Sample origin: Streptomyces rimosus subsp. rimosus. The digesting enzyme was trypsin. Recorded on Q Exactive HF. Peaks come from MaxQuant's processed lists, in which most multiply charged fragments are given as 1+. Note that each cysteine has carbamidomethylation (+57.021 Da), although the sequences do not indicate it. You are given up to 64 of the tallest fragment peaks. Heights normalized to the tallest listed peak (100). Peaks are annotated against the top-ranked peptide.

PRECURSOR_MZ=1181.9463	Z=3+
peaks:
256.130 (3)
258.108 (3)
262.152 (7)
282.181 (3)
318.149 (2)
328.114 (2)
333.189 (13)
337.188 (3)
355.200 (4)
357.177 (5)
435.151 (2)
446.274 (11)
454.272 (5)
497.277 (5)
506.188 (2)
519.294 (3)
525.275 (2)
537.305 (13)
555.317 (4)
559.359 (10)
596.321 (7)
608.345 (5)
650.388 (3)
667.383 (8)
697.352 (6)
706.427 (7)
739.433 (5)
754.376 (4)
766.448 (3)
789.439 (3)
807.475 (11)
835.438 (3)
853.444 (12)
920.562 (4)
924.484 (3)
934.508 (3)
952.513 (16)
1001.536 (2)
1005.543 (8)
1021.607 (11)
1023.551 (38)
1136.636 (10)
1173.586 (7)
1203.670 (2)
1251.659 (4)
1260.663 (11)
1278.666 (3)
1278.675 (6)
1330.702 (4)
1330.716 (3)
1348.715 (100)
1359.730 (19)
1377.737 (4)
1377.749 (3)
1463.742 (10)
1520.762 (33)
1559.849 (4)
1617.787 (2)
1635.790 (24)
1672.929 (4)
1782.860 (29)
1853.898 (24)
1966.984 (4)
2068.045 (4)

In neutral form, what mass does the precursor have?
3542.817 Da [(m/z − 1.00728) × 3].

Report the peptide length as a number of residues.
A total of 36 residues.

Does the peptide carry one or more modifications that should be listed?
Nope.

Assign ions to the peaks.
262.152: y2, 333.189: y3, 446.274: y4, 559.359: y5, 706.427: y6, 807.475: y7, 920.562: y8, 1021.607: y9, 1136.636: y10, 1251.659: y11, 1348.715: y12, 1463.742: y13, 1520.762: y14, 1635.790: y15, 1782.860: y16, 1853.898: y17, 1966.984: y18, 2068.045: y19, 357.177: b4, 697.352: b8, 754.376: b9, 853.444: b10, 952.513: b11, 1023.551: b12, 1278.666: b15, 1377.737: b16, 1330.702: y12-H2O, 1617.787: y15-H2O, 835.438: b10-H2O, 934.508: b11-H2O, 1005.543: b12-H2O, 1260.663: b15-H2O, 1359.730: b16-H2O, 1559.849: b18-H2O, 1672.929: b19-H2O, 256.130: int(PGT), 258.108: int(GEA), 328.114: int(DPD), 355.200: int(PGTV), 435.151: int(FDGD), 497.277: int(PAATGV), 555.317: int(PGTVVT)

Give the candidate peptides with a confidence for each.
VGEAPAATGVVAPGTVVTIAFDGDPDDTLTFLLASR
Conf.: 99%

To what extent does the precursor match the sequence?
Theoretical m/z = 1181.9454, thus error = +0.7 ppm.